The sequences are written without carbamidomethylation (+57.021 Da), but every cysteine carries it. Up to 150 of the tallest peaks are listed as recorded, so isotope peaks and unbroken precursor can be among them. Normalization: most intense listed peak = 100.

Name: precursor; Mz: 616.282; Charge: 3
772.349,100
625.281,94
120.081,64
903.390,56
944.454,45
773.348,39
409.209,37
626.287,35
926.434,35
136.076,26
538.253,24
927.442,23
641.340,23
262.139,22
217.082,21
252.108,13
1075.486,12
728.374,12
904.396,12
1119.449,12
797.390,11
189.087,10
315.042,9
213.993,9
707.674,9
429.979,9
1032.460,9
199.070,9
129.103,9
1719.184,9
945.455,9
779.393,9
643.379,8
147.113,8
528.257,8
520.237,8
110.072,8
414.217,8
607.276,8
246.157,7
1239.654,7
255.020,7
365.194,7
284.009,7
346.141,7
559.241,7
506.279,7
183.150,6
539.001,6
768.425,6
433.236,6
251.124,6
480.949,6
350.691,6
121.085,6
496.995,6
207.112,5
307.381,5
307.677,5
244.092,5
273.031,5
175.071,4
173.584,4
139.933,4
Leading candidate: YIHNLSSEMFSEFDK (confidence 99%)
Formula: C83H119N19O27S | Monoisotopic mass: 1845.8244 Da | Explained intensity: 79% | Bonds covered: 11 of 14 | From protein: Prolactin (PRL, P01236) | Neutral mass: 1845.824 Da
Annotation: 110.072: Imm-H, 120.081: Imm-F, 121.085: Imm-F iso1, 129.103: y1-H2O, 136.076: Imm-Y, 147.113: y1, 175.071: int SS, 189.087: int SE-CO, 199.070: int SE-H2O, 217.082: int SE, 252.108: int HN, 262.139: y2, 365.194: int IHN, 409.209: y3, 414.217: b3, 520.237: y4-H2O, 528.257: b4, 538.253: y4, 607.276: y5-H2O, 625.281: y5, 626.287: y5 iso1, 641.340: b5, 728.374: b6, 772.349: y6, 773.348: y6 iso1, 797.390: b7-H2O, 903.390: y7, 904.396: y7 iso1, 926.434: b8-H2O, 927.442: b8-H2O iso1, 944.454: b8, 945.455: b8 iso1, 1075.486: b9

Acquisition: Source organism: Homo sapiens. These are HCD spectra.